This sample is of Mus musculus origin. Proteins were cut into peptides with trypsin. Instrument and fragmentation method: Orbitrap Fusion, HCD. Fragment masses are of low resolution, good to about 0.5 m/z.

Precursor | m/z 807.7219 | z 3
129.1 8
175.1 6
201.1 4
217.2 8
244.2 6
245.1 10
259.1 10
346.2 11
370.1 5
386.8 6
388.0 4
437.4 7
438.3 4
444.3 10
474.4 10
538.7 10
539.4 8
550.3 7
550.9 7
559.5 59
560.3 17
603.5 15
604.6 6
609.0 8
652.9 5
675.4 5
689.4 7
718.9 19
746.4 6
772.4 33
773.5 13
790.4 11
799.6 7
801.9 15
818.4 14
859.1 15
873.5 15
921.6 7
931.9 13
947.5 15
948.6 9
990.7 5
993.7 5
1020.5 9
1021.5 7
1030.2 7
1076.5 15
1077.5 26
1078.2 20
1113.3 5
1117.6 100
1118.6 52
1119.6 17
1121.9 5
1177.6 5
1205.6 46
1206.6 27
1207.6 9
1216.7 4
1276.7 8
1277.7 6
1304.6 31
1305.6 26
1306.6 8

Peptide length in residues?
21 amino acid residues.

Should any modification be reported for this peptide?
No, nothing to report.

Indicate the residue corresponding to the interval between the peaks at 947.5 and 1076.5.
Spacing 129.0 -> glutamate (E), residue mass 129.0.

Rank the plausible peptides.
RSSISGTEEEEVPFTPDEQKR
Match probability: 99%
Alternatives: none

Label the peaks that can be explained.
1117.6	y9
559.5	y9^2
1118.6	y9 isotope
1205.6	b11
772.4	y6
1304.6	b12
1206.6	b11 isotope
1305.6	b12 isotope
801.9	parent-18^3
603.5	b11^2
1076.5	b10
947.5	b9
873.5	y7
818.4	b8
773.5	y6 isotope
790.4	a8
538.7	b10^2
444.3	b4
474.4	b9^2
1020.5	y8
948.6	b9 isotope
129.1	a1
609.0	y10^2
437.4	y7^2
689.4	b7
1021.5	y8 isotope
244.2	b2
386.8	y6^2
175.1	y1
675.4	y5
652.9	b12^2
1216.7	y10

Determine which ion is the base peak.
The ion at m/z 1117.6 is y9, corresponding to the last 9 residues (PFTPDEQKR), charge 1+.